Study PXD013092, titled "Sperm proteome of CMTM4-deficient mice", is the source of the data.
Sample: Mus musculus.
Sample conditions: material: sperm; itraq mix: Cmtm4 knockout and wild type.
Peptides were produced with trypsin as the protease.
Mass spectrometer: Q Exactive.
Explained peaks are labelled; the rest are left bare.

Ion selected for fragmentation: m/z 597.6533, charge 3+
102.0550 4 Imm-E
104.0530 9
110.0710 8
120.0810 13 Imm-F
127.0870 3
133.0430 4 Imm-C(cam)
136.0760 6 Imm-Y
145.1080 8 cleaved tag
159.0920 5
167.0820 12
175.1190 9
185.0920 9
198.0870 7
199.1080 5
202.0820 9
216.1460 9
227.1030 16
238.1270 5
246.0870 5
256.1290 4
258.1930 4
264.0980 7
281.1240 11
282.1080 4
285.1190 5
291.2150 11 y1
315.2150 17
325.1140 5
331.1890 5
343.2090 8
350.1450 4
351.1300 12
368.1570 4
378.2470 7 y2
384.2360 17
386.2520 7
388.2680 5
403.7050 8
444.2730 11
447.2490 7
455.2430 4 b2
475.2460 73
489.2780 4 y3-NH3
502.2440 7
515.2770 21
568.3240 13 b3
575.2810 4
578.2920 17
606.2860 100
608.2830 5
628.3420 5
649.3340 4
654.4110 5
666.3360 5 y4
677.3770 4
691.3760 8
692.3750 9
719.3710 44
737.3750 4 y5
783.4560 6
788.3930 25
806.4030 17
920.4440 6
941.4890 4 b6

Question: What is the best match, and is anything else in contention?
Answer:
- (+144.10)-YFLPFELAC(+57.02)QSK(+144.10), firm

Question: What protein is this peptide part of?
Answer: Brefeldin A-inhibited guanine nucleotide-exchange protein 1 (Arfgef1, G3X9K3), residues 80 to 91; it is shared, with other genes numbering 1.